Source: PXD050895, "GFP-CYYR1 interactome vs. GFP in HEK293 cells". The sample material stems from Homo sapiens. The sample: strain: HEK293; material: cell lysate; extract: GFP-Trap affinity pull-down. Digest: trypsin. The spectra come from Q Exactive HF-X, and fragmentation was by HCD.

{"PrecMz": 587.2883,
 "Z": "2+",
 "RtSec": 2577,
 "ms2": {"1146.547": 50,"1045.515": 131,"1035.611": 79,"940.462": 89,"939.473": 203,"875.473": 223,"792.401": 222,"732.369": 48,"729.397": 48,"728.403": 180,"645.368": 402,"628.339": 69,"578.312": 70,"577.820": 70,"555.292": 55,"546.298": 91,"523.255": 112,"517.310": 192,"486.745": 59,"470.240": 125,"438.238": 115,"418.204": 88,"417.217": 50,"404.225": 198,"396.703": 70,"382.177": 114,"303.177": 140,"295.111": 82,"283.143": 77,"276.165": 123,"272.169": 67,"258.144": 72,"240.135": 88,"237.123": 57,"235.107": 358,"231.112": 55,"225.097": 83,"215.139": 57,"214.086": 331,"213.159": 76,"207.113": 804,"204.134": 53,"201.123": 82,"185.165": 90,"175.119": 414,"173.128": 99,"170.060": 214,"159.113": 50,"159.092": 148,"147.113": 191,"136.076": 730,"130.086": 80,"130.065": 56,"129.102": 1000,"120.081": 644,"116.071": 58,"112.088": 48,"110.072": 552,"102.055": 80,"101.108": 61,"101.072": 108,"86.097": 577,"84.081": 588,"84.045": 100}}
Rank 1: AYFM(ox)QLQTR, probability 99%
Mods: oxidation on M4; Error: -2.4 ppm; Intensity explained: 53%; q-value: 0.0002
Identified fragments: y1+ = 175.12, y2+ = 276.17, y3+ = 404.23, y4+ = 517.31, y5+ = 645.37, y6+ = 792.40, y6++ = 396.70, y7+ = 939.47, y7++ = 470.24, b2+ = 235.11, b3+ = 382.18, y5-NH3+ = 628.34, y6-CH4SO+ = 728.40, y7-CH4SO+ = 875.47, y7-CH4SO++ = 438.24, a2+ = 207.11, precursor-CH4SO++ = 555.29, internal FM(ox) = 295.11, Q-NH3 immonium = 84.05, L/I immonium = 86.10, Q immonium = 101.07, R-NH3 immonium = 112.09, F immonium = 120.08, Y immonium = 136.08
Looks chimeric with: KLGTVITPDTWKDGAR/3 at m/z 586.66, with y3+ = 303.18, y4+ = 418.20, y5+ = 546.30, y10+ = 1146.55